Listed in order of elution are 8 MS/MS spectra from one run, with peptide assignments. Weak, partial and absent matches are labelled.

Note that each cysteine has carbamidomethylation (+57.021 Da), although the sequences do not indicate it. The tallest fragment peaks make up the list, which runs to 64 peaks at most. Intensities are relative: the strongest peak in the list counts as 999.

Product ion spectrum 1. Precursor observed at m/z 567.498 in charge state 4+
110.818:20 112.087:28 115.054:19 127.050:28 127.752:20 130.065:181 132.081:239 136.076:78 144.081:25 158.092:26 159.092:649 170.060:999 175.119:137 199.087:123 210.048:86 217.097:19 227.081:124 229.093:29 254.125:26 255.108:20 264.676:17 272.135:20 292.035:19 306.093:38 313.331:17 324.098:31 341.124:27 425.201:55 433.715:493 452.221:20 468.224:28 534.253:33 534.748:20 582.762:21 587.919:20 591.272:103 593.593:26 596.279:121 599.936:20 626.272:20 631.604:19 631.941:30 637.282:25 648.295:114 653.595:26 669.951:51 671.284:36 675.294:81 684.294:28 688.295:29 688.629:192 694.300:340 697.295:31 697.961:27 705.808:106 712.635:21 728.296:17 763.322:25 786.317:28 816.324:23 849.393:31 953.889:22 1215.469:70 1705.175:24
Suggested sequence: WGNNNRDN(deam)NNSNNRGSYNR
Certainty: 0.90
Bonds covered: 12 of 18
Observed mass: 2265.963 Da
Ions assigned:
* 112.087 = immonium R-NH3
* 136.076 = immonium Y
* 158.092 = y1-NH3
* 159.092 = immonium W
* 175.119 = y1
* 229.093 = internal NN
* 272.135 = y2-NH3
* 341.124 = b3-NH3
* 425.201 = y7-NH3(2+)
* 433.715 = y7(2+)
* 452.221 = y3
* 534.253 = y9(2+)
* 582.762 = y10-NH3(2+)
* 591.272 = y10(2+)
* 596.279 = y5
* 637.282 = y16(3+)
* 648.295 = y11(2+)
* 675.294 = y17(3+)
* 694.300 = y18(3+)
* 697.295 = y12-NH3(2+)
* 705.808 = y12(2+)
* 763.322 = y13(2+)
* 849.393 = y7-NH3

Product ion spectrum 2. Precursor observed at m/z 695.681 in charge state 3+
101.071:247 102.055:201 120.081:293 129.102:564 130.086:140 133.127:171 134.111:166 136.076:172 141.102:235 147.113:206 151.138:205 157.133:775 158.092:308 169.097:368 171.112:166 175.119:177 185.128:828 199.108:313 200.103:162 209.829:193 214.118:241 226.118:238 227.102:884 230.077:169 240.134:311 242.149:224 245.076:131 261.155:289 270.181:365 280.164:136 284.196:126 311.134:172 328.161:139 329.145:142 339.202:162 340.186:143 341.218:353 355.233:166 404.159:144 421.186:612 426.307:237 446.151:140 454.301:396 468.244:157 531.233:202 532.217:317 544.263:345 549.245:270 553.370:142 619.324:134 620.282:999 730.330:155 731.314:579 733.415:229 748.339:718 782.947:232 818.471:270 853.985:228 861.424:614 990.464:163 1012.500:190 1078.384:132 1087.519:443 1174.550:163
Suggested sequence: ALVGLVNDESPEIQAQCNK
Certainty: 0.99
Bonds covered: 15 of 18
Observed mass: 2084.021 Da
Ions assigned:
* 101.071 = immonium Q
* 102.055 = immonium E
* 129.102 = y1-H2O
* 130.086 = y1-NH3
* 147.113 = y1
* 157.133 = a2
* 171.112 = internal GL
* 185.128 = b2
* 199.108 = internal PE-CO
* 200.103 = internal QA
* 214.118 = internal VN
* 227.102 = internal PE
* 230.077 = internal ND
* 242.149 = internal IQ
* 245.076 = internal DE
* 261.155 = y2
* 270.181 = internal LVG
* 284.196 = b3
* 328.161 = internal QAQ
* 329.145 = internal VND
* 340.186 = internal PEI
* 341.218 = b4
* 404.159 = y3-NH3
* 421.186 = y3
* 426.307 = a5
* 446.151 = internal NDES
* 454.301 = b5
* 468.244 = internal PEIQ
* 531.233 = y4-H2O
* 532.217 = y4-NH3
* 544.263 = y9(2+)
* 549.245 = y4
* 553.370 = b6
* 620.282 = y5
* 731.314 = y6-NH3
* 748.339 = y6
* 861.424 = y7
* 990.464 = y8
* 1087.519 = y9
* 1174.550 = y10

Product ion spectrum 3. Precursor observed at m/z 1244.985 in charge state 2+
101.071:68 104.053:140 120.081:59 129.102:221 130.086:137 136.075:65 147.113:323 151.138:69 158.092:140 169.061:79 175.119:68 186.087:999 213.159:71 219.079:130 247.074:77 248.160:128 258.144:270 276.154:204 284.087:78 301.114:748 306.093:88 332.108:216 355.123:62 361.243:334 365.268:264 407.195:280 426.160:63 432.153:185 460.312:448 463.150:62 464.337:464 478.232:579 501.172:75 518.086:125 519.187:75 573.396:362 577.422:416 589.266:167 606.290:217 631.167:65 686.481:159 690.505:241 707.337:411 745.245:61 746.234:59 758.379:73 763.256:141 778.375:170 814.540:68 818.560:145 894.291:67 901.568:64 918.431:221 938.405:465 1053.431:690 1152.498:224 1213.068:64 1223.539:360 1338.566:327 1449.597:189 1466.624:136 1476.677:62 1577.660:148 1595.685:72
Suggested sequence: NADMSEDMQQDAVDCATQAMEK with an M+1 precursor
Certainty: 0.75
Not ruled out: NADMSEDMQ(deam)QDAVDCATQAMEK [0.15]
A deamidated peptide is hard to tell from a heavier isotope of the unmodified one.
Observed mass: 2487.955 Da (M+1 peak)
Ions assigned (top candidate):
* 101.071 = immonium Q
* 104.053 = immonium M
* 129.102 = y1-H2O
* 130.086 = y1-NH3
* 147.113 = y1
* 158.092 = a2
* 169.061 = b2-NH3
* 186.087 = b2
* 219.079 = internal MS
* 247.074 = internal DM
* 258.144 = y2-H2O
* 276.154 = y2
* 284.087 = b3-NH3
* 301.114 = b3
* 332.108 = internal SED
* 407.195 = y3
* 432.153 = b4
* 463.150 = internal DMSE
* 478.232 = y4
* 501.172 = b5-H2O
* 519.187 = b5
* 589.266 = y5-NH3
* 606.290 = y5
* 707.337 = y6
* 745.245 = b7-H2O
* 746.234 = b7-NH3
* 763.256 = b7
* 778.375 = y7
* 894.291 = b8
* 938.405 = y8
* 1053.431 = y9
* 1152.498 = y10
* 1223.539 = y11
* 1338.566 = y12
* 1449.597 = y13-NH3
* 1466.624 = y13
* 1577.660 = y14-NH3

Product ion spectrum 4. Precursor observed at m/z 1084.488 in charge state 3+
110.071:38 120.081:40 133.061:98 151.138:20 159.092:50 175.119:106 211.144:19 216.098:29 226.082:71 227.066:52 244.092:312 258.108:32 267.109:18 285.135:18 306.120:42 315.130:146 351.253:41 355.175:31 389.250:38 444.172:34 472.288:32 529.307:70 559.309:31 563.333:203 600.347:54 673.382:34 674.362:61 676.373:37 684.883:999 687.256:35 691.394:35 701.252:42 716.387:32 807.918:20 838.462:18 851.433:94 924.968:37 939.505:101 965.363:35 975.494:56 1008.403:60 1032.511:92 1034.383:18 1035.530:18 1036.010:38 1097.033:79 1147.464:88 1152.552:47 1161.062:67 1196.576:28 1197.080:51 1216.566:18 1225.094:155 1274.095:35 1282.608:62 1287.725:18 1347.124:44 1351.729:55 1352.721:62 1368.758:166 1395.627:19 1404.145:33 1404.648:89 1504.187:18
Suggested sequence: DQAENEDGAQENTFSMDPQLERQVETIR with an M+1 precursor
Certainty: 0.90
Bonds covered: 17 of 27
Observed mass: 3250.442 Da (M+1 peak)
Ions assigned:
* 120.081 = immonium F
* 175.119 = y1
* 216.098 = a2
* 226.082 = b2-H2O
* 227.066 = b2-NH3
* 244.092 = b2
* 258.108 = internal QE
* 315.130 = b3
* 389.250 = y3
* 444.172 = b4
* 676.373 = y11-NH3(2+)
* 684.883 = y11(2+)
* 687.256 = b6
* 807.918 = y13(2+)
* 851.433 = y14(2+)
* 924.968 = y15(2+)
* 975.494 = y16(2+)
* 1032.511 = y17(2+)
* 1097.033 = y18(2+)
* 1152.552 = y19-NH3(2+)
* 1161.062 = y19(2+)
* 1196.576 = y20(2+)
* 1197.080 = y20(2+) iso1
* 1225.094 = y21(2+)
* 1274.095 = y22-NH3(2+)
* 1282.608 = y22(2+)
* 1347.124 = y23(2+)
* 1351.729 = y11-NH3
* 1368.758 = y11
* 1395.627 = y24-NH3(2+)
* 1404.145 = y24(2+)
* 1404.648 = y24(2+) iso1
* 1504.187 = y26(2+)

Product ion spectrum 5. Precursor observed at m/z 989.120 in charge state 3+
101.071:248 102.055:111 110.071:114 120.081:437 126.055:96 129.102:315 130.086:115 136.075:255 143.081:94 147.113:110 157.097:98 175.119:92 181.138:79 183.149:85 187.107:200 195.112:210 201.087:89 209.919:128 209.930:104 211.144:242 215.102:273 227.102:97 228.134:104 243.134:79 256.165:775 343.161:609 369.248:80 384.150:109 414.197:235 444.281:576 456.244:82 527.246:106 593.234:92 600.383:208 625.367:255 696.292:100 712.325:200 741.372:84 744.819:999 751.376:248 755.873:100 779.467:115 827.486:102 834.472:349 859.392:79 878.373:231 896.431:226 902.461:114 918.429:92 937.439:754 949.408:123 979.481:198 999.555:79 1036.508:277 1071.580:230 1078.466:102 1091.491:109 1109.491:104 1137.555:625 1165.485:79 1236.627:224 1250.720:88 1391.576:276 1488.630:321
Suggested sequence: AALIPGGLSDGQFYSPPESEAGSEEAEEK
Certainty: 0.90
Bonds covered: 9 of 28
Observed mass: 2964.338 Da
Ions assigned:
* 101.071 = immonium Q
* 102.055 = immonium E
* 120.081 = immonium F
* 129.102 = y1-H2O
* 130.086 = y1-NH3
* 136.075 = immonium Y
* 143.081 = b2
* 147.113 = y1
* 228.134 = internal GGL
* 256.165 = b3
* 369.248 = b4
* 527.246 = internal PGGLSD
* 696.292 = y13(2+)
* 744.819 = y14(2+)
* 878.373 = y8
* 949.408 = y9
* 1165.485 = y11
* 1391.576 = y13
* 1488.630 = y14

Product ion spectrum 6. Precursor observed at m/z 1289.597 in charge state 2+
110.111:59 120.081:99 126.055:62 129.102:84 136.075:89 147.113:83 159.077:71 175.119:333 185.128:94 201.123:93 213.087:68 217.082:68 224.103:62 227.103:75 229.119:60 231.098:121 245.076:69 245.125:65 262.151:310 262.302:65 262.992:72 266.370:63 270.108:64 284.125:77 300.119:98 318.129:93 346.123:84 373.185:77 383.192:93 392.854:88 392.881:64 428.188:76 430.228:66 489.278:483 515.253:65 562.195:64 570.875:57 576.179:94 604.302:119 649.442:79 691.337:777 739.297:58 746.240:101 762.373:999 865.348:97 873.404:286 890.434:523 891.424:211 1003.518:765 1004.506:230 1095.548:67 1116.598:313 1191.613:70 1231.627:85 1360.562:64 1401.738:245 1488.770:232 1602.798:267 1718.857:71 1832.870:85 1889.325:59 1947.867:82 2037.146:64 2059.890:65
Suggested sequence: LASETEDN(deam)DNSLGDILQASDNLSR
Certainty: 0.55
Not ruled out: LASETEDNDNSLGDILQASDNLSR with an M+1 precursor [0.40]
Observed mass: 2577.179 Da
Ions assigned (top candidate):
* 159.077 = internal AS
* 175.119 = y1
* 185.128 = b2
* 201.123 = internal SL
* 213.087 = internal ET-H2O
* 217.082 = internal SE
* 229.119 = internal DI
* 231.098 = internal ET
* 245.076 = internal ED
* 245.125 = y2-NH3
* 262.151 = y2
* 300.119 = internal SET-H2O
* 318.129 = internal SET
* 346.123 = internal TED
* 383.192 = b4-H2O
* 489.278 = y4
* 604.302 = y5
* 691.337 = y6
* 762.373 = y7
* 873.404 = y8-NH3
* 890.434 = y8
* 1003.518 = y9
* 1116.598 = y10
* 1231.627 = y11
* 1401.738 = y13
* 1488.770 = y14
* 1602.798 = y15
* 1832.870 = y17
* 1947.867 = y18
* 2059.890 = y19-NH3

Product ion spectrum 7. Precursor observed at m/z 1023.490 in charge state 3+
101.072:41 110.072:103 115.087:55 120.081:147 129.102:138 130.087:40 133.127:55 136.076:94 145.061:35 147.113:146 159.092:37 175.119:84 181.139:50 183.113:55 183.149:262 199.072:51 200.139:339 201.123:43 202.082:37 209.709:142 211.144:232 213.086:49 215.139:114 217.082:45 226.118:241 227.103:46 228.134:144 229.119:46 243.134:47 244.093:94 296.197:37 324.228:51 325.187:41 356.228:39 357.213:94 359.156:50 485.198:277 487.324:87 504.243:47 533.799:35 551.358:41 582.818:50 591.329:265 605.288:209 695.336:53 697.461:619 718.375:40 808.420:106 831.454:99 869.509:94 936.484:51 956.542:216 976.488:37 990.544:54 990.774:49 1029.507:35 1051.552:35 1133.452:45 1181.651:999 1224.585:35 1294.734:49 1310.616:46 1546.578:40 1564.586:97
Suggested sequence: NISSDDSEDGLDDSNPLLPQSGDPLIQVK
Certainty: 0.90
Bonds covered: 10 of 28
Observed mass: 3067.448 Da
Ions assigned:
* 101.072 = immonium Q
* 129.102 = y1-H2O
* 130.087 = y1-NH3
* 145.061 = internal SG
* 147.113 = y1
* 183.113 = internal IS-H2O
* 183.149 = internal PL-CO
* 199.072 = internal SE-H2O
* 200.139 = a2
* 201.123 = internal IS
* 202.082 = internal SN
* 211.144 = internal PL
* 213.086 = internal DP
* 217.082 = internal SE
* 226.118 = internal PQ
* 228.134 = b2
* 229.119 = internal LD
* 324.228 = internal PLL
* 325.187 = internal NPL
* 356.228 = y3-H2O
* 357.213 = y3-NH3
* 485.198 = internal PQSGD
* 487.324 = y4
* 533.799 = y10-H2O(2+)
* 551.358 = internal PLIQV
* 582.818 = y11-NH3(2+)
* 591.329 = y11(2+)
* 697.461 = y6
* 869.509 = y8
* 956.542 = y9
* 1133.452 = b11
* 1181.651 = y11
* 1294.734 = y12
* 1546.578 = b15-H2O
* 1564.586 = b15

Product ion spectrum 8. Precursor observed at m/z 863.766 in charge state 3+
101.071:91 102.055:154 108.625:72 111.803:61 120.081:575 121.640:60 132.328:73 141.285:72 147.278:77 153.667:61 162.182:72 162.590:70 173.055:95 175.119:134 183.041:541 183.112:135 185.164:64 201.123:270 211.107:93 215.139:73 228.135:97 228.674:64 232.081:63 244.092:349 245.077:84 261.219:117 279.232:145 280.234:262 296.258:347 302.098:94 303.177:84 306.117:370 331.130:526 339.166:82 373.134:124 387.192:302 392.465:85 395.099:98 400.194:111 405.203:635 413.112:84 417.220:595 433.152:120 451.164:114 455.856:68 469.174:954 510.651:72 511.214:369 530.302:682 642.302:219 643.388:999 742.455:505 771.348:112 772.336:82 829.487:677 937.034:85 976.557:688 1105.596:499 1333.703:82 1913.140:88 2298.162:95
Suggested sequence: EVQDGIELQAGDEVEFSVILNQR with an M+1 precursor
Certainty: 0.90
Bonds covered: 12 of 22
Observed mass: 2588.276 Da (M+1 peak)
Ions assigned:
* 101.071 = immonium Q
* 102.055 = a1
* 120.081 = immonium F
* 173.055 = internal DG
* 175.119 = y1
* 201.123 = a2
* 211.107 = b2-H2O
* 228.135 = internal VQ
* 244.092 = internal QD
* 245.077 = internal DE
* 302.098 = internal GDE
* 303.177 = y2
* 339.166 = b3-H2O
* 373.134 = internal AGDE
* 400.194 = y3-NH3
* 417.220 = y3
* 511.214 = b5-H2O
* 530.302 = y4
* 642.302 = b6
* 643.388 = y5
* 742.455 = y6
* 771.348 = b7
* 829.487 = y7
* 976.557 = y8
* 1105.596 = y9
* 1333.703 = y11

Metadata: The biological material was derived from Homo sapiens. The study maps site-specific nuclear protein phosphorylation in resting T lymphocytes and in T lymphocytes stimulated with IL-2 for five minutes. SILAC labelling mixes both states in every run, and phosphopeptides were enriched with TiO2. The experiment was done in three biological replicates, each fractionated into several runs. The sample: material: T lymphocyte nuclei; extract: TiO2 phosphopeptide enrichment; silac mix: resting vs IL-2 stimulated 5 min. Proteins were cut into peptides with trypsin. Fragmentation type: HCD.